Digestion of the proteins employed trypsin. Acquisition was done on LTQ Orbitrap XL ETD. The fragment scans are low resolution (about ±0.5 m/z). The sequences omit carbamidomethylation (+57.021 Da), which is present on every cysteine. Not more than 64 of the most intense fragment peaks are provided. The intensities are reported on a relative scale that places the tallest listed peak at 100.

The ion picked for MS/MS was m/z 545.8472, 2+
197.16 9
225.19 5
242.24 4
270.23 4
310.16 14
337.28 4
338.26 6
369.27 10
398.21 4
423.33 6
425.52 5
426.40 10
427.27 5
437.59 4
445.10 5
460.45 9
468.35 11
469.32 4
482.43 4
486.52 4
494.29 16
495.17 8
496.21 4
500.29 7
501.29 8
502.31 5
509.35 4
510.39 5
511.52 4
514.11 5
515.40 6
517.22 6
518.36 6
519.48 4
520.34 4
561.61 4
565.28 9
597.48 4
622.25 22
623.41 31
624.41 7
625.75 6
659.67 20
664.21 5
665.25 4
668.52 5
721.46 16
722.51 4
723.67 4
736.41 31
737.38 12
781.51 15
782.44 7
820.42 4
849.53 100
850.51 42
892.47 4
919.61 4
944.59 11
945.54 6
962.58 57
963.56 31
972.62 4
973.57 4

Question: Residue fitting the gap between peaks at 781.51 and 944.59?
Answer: The separation is 163.08, consistent with tyrosine (Y) at residue mass 163.06.

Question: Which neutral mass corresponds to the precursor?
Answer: (m/z − 1.00728) × 2 = 1089.680 Da.

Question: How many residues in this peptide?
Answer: 9 residues in total.

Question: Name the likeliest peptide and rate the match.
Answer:
#1 KILLEAIYK (prob. 0.85)
#2 KIILEAIYK (prob. 0.15)

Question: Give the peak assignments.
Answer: 225.19 (b2-NH3) | 242.24 (b2) | 310.16 (y2) | 337.28 (b3-H2O) | 338.26 (b3-NH3) | 423.33 (y3) | 468.35 (b4) | 469.32 (b4+i) | 494.29 (y4) | 597.48 (b5) | 623.41 (y5) | 624.41 (y5+i) | 668.52 (b6) | 736.41 (y6) | 737.38 (y6+i) | 781.51 (b7) | 782.44 (b7+i) | 849.53 (y7) | 850.51 (y7+i) | 944.59 (b8) | 962.58 (y8) | 963.56 (y8+i)

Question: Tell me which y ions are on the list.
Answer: y2, y3, y4, y5, y6, y7 and y8.